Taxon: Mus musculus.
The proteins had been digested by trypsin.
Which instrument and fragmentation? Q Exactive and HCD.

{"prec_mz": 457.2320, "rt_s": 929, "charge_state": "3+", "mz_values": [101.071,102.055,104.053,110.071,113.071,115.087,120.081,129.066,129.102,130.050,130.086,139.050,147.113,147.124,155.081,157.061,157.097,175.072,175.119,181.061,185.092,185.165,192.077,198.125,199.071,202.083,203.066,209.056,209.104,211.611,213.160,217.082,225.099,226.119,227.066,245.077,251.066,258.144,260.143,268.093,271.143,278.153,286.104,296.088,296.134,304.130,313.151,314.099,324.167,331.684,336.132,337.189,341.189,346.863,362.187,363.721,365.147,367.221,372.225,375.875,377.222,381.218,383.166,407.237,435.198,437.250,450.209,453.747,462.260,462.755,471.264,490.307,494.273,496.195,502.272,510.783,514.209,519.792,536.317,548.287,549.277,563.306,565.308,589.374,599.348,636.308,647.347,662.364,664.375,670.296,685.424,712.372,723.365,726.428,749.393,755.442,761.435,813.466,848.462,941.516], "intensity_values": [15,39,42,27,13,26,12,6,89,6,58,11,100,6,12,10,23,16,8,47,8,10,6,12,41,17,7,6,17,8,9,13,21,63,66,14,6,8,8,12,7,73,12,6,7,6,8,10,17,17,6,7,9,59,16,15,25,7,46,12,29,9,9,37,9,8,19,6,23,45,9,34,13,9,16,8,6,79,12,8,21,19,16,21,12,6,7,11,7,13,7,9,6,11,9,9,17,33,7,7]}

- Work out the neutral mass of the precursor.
  From (m/z − 1.00728) × 3 we get 1368.674 Da.

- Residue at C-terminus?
  Lysine, written K.

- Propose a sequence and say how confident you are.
  EDSPQSHVLVMK
Confidence: 0.99
Alternative assignments: -

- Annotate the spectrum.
  101.071,Q immonium
102.055,a1
104.053,M immonium
110.071,H immonium
129.102,y1-H2O
130.086,y1-NH3
147.113,y1
157.097,SP-CO internal
175.072,DS-CO internal
185.092,SP internal
185.165,VL-CO internal
198.125,PQ-CO internal
203.066,DS internal
213.160,VL internal
217.082,a2
225.099,SH internal
226.119,PQ internal
227.066,b2-H2O
245.077,b2
260.143,y2-H2O
278.153,y2
313.151,SPQ internal
314.099,b3-H2O
324.167,SHV internal
346.863,y9+++
363.721,y6++
375.875,y10+++
377.222,y3
407.237,y7++
437.250,SHVL internal
450.209,PQSH internal
462.260,y8-H2O++
462.755,y8-NH3++
471.264,y8++
490.307,y4
510.783,y9-H2O++
519.792,y9++
549.277,PQSHV internal
563.306,y10++
589.374,y5
662.364,PQSHVL internal
726.428,y6
813.466,y7
941.516,y8
Probably mixed in: AHSSMVGVNLPQK (3+, m/z 456.58): b2 209.104, b3 296.134, y3 372.225, b4 383.166, b5 514.209, y5 599.348, b7 670.296, y7 755.442